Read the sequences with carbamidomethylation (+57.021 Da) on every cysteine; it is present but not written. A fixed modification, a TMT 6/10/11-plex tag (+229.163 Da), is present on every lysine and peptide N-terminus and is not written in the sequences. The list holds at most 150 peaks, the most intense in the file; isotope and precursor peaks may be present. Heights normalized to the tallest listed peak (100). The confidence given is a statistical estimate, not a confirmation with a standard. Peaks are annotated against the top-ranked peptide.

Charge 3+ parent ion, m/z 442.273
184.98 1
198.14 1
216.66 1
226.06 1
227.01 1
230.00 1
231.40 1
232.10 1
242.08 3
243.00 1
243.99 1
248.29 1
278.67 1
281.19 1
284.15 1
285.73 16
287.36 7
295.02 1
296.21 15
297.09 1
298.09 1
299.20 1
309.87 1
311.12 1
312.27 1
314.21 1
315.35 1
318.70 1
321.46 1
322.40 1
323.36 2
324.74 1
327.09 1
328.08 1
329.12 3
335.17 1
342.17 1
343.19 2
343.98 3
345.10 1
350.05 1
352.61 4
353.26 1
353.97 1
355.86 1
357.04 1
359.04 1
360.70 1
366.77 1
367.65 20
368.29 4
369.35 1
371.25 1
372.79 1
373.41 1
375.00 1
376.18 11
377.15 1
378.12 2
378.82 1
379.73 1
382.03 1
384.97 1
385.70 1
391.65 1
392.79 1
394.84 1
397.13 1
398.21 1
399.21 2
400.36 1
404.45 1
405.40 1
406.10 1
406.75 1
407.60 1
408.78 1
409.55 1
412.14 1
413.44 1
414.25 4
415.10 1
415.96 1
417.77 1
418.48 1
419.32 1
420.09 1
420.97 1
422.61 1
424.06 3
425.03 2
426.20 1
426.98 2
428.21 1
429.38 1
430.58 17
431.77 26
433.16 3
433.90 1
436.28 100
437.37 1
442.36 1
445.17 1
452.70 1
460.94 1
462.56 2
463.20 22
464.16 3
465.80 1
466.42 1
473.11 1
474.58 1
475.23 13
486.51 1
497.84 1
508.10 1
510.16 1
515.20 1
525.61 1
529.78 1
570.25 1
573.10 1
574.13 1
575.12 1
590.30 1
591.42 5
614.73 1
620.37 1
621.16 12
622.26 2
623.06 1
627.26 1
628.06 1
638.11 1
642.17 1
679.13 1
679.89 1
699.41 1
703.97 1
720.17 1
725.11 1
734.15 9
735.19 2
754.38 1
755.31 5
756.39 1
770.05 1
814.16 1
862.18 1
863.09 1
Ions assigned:
376.18 y1
463.20 y2
591.42 y3
296.21 y3²⁺
352.61 y4²⁺
621.16 b3
734.15 b4
367.65 b4²⁺
431.77 b5²⁺
475.23 b6²⁺
436.28 parent-H2O³⁺
377.15 y1 iso1
464.16 y2 iso1
622.26 b3 iso1
735.19 b4 iso1
Ranked matches: {"MFILQSK": "95%"}
PTMs: only the fixed ones; Elemental formula: C56[13C]8H107N11[15N]2O14S; Monoisotopic mass: 1323.7990 Da; Intensity explained: 65%; Bond coverage: 4 of 6; Protein: Prefoldin subunit 1 (Pfdn1, Q9CWM4); Neutral mass: 1323.797 Da; Residues whose order the peaks leave open: M1-I3

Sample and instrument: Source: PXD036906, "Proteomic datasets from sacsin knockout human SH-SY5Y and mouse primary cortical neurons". Taxonomy: Mus musculus. Proteins were proteolysed with trypsin. Fragmentation was done with CID. Fragment m/z values are accurate only to about 0.5.